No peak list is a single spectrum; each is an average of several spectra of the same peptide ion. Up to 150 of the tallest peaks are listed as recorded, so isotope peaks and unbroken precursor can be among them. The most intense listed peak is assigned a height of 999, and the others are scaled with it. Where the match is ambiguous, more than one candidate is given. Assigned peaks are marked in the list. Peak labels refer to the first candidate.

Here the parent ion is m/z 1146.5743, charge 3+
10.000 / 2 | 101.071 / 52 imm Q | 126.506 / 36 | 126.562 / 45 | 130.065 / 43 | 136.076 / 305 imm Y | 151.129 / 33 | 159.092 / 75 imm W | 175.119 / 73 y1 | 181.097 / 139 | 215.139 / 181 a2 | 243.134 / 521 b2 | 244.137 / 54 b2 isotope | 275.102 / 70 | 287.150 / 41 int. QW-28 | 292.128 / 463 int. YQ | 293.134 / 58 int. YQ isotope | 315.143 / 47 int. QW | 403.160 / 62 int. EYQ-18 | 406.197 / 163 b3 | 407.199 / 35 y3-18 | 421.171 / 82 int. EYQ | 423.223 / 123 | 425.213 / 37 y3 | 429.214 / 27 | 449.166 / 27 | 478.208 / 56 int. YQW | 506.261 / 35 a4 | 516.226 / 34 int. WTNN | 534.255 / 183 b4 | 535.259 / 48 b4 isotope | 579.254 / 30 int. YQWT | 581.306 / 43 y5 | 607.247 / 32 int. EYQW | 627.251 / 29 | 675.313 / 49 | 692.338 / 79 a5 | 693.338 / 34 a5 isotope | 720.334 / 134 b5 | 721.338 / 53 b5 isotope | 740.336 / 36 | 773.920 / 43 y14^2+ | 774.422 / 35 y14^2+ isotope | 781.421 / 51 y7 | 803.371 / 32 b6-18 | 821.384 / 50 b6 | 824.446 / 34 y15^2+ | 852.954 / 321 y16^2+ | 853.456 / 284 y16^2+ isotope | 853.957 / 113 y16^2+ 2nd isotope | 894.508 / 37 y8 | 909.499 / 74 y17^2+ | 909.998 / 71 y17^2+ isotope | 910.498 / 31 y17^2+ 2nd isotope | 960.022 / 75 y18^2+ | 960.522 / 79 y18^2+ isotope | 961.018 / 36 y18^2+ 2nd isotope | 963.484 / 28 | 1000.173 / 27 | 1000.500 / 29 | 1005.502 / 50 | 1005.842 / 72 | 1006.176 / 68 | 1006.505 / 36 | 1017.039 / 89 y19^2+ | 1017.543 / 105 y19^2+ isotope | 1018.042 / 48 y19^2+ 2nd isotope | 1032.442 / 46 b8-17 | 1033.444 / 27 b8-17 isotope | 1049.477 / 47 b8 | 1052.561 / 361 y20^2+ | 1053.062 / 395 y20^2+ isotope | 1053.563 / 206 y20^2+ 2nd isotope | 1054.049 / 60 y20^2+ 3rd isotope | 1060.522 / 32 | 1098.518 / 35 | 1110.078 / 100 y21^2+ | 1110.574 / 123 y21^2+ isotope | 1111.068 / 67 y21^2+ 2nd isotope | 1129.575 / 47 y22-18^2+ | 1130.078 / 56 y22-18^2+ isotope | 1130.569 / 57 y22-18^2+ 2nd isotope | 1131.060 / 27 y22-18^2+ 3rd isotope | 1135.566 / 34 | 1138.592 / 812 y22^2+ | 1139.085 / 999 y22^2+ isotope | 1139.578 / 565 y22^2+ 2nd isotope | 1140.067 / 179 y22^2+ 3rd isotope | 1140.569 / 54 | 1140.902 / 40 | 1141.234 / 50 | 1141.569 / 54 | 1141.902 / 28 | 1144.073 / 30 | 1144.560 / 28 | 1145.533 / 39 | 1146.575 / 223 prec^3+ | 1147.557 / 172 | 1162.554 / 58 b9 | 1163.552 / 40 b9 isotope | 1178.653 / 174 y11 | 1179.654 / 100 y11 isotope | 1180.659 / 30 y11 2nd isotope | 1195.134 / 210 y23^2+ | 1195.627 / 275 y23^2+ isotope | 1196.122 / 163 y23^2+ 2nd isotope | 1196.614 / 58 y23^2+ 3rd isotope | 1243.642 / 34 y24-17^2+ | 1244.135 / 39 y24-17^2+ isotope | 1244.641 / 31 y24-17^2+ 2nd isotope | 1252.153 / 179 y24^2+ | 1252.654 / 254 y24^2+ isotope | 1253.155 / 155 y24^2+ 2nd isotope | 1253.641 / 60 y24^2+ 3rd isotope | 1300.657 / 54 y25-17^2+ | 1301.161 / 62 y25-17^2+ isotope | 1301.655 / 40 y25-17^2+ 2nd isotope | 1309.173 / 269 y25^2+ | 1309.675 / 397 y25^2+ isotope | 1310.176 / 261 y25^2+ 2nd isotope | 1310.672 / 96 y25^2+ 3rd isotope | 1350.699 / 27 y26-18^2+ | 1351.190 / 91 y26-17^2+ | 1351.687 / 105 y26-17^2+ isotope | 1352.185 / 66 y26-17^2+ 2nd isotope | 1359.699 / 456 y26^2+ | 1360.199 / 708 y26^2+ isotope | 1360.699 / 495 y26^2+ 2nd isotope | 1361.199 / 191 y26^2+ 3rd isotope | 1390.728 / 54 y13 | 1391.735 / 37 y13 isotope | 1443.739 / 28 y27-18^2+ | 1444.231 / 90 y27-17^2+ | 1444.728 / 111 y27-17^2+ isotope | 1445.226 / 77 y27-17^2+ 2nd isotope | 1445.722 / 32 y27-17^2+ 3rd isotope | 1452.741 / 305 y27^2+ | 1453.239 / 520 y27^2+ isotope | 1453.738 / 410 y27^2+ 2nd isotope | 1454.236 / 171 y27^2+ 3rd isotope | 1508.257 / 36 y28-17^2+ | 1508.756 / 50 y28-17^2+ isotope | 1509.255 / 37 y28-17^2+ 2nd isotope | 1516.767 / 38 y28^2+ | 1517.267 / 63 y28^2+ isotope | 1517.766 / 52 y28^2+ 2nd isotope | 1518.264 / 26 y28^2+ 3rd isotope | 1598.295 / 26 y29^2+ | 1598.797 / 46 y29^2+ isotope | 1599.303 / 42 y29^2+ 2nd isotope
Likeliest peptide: LEYQWTNNIGDANTIGTRPDNGLLSLGVSYR
Confidence: firm
Competing matches: n/a
Elemental formula: C150H233N43O50; Bond coverage: 23 of 30; Residues the ladder does not order: L1-E2, P19-D20, N21-L23, S25-L26, G27-V28, S29-Y30

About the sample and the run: Species sampled: Escherichia coli. These are HCD spectra.